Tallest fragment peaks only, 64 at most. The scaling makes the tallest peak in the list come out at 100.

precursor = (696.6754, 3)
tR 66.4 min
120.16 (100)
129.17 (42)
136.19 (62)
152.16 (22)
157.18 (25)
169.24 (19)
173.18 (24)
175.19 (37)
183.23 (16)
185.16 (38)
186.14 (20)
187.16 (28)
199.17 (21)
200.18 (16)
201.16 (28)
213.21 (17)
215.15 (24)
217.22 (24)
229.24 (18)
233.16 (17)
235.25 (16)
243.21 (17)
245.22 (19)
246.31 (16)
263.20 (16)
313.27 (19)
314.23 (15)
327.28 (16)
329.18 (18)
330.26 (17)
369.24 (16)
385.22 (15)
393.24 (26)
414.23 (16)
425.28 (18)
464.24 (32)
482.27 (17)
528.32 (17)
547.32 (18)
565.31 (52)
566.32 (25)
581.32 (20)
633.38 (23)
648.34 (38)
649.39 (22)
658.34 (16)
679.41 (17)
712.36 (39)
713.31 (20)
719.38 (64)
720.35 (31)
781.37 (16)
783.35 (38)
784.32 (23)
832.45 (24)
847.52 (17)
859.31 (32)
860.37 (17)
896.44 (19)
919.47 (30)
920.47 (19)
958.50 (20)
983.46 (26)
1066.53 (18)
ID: LAQTNSEDVFSLAM[Oxidation]TAFAR
Confidence: high
Alternatives: n/a
PTMs: oxidation on M14 | Elemental formula: C90H142N24O31S | Calculated mass: 2086.9994 Da | Precursor mass error: +2.4 ppm | Intensity explained: 39% | Protein match: Tail-specific protease (prc, P23865) | Species: Escherichia coli
Fragment annotation:
120.16 (100) imm. F
129.17 (42) unknown
136.19 (62) unknown
152.16 (22) unknown
157.18 (25) unknown
169.24 (19) unknown
173.18 (24) unknown
175.19 (37) y1
183.23 (16) unknown
185.16 (38) b2
186.14 (20) unknown
187.16 (28) unknown
199.17 (21) unknown
200.18 (16) unknown
201.16 (28) unknown
213.21 (17) unknown
215.15 (24) unknown
217.22 (24) unknown
229.24 (18) unknown
233.16 (17) unknown
235.25 (16) unknown
243.21 (17) unknown
245.22 (19) unknown
246.31 (16) unknown
263.20 (16) unknown
313.27 (19) b3
314.23 (15) unknown
327.28 (16) unknown
329.18 (18) unknown
330.26 (17) unknown
369.24 (16) unknown
385.22 (15) unknown
393.24 (26) y3
414.23 (16) b4
425.28 (18) unknown
464.24 (32) y4
482.27 (17) unknown
528.32 (17) b5
547.32 (18) y5-18
565.31 (52) y5
566.32 (25) y5 13C
581.32 (20) unknown
633.38 (23) unknown
648.34 (38) unknown
649.39 (22) unknown
658.34 (16) unknown
679.41 (17) unknown
712.36 (39) y6
713.31 (20) y6 13C
719.38 (64) unknown
720.35 (31) unknown
781.37 (16) y14^2
783.35 (38) y7
784.32 (23) y7 13C
832.45 (24) unknown
847.52 (17) unknown
859.31 (32) b8
860.37 (17) b8 13C
896.44 (19) y8
919.47 (30) unknown
920.47 (19) unknown
958.50 (20) b9
983.46 (26) y9
1066.53 (18) unknown

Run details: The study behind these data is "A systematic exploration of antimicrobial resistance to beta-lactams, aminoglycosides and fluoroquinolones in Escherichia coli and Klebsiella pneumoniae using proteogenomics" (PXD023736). Taxon: Escherichia coli. Conditions of this sample: material: cell pellet; medium: Mueller-Hinton II broth; time: overnight culture. Digestion enzyme: trypsin. The spectra come from Orbitrap Fusion Lumos, and fragmentation was by HCD. Fragment masses are of low resolution, good to about 0.5 m/z.